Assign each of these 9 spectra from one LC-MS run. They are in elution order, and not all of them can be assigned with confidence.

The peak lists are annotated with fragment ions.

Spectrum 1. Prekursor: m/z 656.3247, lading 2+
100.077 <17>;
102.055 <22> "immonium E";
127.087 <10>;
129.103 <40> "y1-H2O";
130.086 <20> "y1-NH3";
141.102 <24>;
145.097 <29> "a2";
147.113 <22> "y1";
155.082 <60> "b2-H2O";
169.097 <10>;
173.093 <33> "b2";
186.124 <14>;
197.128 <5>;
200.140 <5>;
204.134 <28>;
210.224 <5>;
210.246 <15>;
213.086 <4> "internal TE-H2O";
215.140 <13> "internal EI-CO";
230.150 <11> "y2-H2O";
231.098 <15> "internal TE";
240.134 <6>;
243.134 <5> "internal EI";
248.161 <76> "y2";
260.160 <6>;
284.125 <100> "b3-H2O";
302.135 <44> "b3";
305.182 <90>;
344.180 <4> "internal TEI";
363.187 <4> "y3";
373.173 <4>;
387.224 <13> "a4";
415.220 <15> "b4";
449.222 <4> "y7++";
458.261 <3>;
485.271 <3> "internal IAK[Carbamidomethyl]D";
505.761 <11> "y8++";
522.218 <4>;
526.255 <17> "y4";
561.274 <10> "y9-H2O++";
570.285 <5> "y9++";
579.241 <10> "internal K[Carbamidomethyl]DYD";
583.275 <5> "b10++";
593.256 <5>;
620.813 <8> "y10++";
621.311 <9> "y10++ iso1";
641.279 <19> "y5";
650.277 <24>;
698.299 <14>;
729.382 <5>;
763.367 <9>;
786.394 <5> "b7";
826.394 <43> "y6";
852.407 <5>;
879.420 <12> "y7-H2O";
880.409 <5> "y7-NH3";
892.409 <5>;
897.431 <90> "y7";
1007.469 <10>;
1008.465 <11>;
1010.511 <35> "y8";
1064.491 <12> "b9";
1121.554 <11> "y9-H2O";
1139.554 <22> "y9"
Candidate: ATEIAK[Carbamidomethyl]DYDTK
Certainty: 0.65
Alternative assignments: ATEIAKD[Carbamidomethyl]YDTK [0.05]
The peaks do not settle the modification site.

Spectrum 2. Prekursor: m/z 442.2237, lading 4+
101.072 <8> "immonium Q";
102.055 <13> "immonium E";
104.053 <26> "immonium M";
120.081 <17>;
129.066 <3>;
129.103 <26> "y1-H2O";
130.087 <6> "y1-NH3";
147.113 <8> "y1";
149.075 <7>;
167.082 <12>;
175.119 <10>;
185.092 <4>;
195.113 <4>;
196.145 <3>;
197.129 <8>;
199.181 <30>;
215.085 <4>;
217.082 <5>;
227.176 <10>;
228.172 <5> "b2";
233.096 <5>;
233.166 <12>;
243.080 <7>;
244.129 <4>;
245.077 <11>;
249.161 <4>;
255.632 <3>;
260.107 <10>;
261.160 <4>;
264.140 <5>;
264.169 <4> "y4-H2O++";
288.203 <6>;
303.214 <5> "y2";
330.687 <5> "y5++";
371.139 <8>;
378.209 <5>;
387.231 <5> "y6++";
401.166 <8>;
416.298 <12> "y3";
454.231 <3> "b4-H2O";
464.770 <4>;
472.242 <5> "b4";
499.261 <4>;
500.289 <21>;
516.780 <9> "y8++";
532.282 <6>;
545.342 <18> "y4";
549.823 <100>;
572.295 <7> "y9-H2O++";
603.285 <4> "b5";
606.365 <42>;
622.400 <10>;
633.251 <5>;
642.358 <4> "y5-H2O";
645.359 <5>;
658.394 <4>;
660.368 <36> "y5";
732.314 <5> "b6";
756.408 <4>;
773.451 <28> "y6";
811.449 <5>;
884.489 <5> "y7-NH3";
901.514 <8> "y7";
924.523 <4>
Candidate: VKDEMEMQLDELRK via the M+2 peak
Certainty: 0.99

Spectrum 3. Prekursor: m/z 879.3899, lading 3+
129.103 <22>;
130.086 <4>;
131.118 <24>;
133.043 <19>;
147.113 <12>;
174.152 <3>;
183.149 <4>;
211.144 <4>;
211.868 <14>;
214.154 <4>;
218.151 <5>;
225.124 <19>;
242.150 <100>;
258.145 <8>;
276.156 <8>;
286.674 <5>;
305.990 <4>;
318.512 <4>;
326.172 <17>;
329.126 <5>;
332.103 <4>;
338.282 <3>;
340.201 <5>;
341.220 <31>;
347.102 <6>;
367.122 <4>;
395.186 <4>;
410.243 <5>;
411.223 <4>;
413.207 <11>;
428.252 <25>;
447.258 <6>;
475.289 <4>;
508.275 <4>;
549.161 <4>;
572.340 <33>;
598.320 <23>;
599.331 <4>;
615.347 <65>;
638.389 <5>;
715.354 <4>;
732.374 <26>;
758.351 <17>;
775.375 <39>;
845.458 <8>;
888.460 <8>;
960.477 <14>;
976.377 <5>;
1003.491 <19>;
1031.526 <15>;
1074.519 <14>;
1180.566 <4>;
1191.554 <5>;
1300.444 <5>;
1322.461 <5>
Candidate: no confident match

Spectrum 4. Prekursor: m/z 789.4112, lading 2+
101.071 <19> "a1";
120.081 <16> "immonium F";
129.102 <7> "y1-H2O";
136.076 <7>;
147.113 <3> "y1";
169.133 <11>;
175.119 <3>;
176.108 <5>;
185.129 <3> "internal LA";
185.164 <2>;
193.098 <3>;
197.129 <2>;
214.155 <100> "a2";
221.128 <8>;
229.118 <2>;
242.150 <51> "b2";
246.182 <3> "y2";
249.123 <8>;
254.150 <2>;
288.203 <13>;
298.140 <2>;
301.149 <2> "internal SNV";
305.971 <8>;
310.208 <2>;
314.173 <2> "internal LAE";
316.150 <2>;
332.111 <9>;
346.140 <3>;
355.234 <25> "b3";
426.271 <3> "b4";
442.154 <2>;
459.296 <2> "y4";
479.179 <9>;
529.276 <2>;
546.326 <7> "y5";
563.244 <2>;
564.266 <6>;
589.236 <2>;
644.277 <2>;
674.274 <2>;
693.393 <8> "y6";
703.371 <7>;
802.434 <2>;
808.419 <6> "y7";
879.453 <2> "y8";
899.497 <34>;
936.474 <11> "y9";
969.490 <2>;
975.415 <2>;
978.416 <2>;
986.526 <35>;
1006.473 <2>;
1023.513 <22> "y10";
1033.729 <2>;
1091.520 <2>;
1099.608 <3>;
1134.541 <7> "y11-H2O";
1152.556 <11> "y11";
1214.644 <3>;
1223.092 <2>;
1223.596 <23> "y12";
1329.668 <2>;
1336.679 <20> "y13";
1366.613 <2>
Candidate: [Carbamidomethyl]-AILAESGADFSNVVK
Certainty: 0.70

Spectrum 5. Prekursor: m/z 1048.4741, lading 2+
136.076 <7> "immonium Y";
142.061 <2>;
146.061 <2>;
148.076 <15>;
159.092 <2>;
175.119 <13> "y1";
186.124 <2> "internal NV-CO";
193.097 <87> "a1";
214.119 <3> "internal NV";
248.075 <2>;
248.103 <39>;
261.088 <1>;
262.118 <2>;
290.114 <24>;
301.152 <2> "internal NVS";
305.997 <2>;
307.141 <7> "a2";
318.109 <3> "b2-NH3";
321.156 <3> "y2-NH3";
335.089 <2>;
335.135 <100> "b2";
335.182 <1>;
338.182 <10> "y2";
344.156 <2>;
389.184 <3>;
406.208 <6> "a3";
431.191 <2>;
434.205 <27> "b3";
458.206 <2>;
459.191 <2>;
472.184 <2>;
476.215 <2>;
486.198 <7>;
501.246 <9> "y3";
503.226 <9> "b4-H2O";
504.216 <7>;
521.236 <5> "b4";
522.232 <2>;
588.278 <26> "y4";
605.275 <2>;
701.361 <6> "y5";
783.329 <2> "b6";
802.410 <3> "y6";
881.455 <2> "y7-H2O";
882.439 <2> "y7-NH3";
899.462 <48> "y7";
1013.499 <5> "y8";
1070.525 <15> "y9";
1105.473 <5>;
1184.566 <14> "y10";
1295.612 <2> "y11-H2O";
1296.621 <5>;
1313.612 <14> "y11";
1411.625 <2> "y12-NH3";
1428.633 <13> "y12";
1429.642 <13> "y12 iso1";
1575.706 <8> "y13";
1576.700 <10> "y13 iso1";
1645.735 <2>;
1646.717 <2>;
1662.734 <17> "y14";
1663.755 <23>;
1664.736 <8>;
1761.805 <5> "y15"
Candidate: [Carbamidomethyl]-YNVSFDENGNPTLSYYR
Certainty: 0.70

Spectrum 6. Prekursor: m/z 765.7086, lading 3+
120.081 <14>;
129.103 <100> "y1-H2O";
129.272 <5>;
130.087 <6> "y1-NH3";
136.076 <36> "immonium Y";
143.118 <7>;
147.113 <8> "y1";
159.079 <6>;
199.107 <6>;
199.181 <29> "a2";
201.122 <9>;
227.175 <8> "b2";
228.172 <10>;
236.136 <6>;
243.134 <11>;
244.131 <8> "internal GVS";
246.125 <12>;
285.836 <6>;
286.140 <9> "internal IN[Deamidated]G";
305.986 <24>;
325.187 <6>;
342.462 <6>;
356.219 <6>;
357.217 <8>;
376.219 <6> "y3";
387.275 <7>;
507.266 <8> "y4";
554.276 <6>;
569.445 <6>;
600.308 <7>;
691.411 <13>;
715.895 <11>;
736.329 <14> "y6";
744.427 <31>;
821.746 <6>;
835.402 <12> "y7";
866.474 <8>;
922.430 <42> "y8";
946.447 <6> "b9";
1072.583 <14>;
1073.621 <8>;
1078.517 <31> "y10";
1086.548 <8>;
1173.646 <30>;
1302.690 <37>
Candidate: IIN[Deamidated]GYGPTEATVGVSVNDMTQK
Certainty: 0.90

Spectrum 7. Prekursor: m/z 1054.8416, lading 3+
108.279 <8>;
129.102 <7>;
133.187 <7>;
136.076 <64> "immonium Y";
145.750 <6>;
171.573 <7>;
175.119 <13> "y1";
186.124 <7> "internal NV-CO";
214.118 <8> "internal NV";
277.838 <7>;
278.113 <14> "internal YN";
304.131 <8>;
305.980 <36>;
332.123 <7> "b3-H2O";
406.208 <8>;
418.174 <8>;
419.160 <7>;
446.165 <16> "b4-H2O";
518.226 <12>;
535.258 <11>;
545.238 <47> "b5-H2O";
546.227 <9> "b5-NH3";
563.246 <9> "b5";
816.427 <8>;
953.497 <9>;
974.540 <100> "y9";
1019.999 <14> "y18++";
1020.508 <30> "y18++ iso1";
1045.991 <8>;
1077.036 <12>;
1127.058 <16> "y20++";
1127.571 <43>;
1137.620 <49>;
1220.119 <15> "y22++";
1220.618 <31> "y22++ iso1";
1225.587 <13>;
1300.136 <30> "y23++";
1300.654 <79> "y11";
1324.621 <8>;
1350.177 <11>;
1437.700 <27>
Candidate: EGYNVC[Carbamidomethyl]SVTIATDDKAHYYPGASNFIIR via the M+1 peak
Certainty: 0.90

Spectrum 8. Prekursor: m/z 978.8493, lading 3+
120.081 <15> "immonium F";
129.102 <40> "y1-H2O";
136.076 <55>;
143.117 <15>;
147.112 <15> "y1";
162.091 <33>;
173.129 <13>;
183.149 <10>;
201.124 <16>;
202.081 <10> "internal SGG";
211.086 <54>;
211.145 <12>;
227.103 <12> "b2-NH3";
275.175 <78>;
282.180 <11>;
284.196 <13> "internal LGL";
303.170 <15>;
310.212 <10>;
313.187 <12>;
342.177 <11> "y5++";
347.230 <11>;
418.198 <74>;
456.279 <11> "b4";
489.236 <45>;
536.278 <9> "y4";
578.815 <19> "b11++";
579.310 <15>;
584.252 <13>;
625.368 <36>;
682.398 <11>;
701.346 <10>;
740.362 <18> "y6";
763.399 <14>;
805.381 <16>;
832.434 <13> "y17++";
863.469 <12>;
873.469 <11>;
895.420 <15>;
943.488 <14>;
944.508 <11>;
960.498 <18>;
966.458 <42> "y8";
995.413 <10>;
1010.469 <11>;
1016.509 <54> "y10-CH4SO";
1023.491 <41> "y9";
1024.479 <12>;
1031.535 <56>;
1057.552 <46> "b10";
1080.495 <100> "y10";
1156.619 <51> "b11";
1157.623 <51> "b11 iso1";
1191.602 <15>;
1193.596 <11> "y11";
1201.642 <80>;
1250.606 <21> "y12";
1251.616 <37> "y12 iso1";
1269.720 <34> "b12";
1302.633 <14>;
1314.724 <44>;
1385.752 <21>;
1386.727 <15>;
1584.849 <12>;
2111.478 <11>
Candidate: KDLVSLTDANVIVSGGLGLGGPEGFEM[Oxidation]LK via the M+2 peak
Certainty: 0.90

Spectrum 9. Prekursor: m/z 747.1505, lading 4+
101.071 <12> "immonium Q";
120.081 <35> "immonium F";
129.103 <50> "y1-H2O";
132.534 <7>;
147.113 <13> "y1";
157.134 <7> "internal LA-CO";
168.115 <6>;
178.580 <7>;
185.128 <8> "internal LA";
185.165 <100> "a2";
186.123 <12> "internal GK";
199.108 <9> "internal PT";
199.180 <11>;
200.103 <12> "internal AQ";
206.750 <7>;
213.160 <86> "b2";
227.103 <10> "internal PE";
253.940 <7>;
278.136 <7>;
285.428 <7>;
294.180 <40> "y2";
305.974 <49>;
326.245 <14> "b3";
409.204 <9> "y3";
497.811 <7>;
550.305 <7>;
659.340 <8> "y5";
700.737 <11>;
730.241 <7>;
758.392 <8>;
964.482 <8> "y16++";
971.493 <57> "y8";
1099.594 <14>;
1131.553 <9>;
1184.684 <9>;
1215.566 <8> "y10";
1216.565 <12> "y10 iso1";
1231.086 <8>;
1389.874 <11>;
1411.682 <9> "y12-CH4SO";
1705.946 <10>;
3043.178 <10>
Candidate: VLLAQSLFGKPEILLM[Oxidation]DEPTNHLDFK via the M+1 peak
Certainty: 0.90

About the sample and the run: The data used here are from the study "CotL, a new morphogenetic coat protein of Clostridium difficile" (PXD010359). The origin of the sample is Clostridioides difficile 630. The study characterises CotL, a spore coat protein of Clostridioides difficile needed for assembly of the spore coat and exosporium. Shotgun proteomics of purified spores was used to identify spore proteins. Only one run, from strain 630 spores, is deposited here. Proteolytic enzyme: trypsin. These are HCD spectra acquired on Q Exactive HF.